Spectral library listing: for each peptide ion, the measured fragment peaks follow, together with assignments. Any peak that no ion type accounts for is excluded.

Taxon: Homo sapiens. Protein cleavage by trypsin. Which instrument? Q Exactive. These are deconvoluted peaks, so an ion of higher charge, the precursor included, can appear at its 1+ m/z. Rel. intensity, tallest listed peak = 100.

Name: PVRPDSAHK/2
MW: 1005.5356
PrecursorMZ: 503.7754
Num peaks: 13
147.1127 7 y1
169.1333 1 a2
266.1612 2 y2-H2O
284.1723 7 y2
353.2323 1 b3
442.2419 4 y4
565.3066 10 b5
654.3181 1 y6
695.3868 7 a7
723.3779 24 b7
832.4429 20 a8
860.4424 11 b8
1006.5429 100 prec
Match confidence: 0.98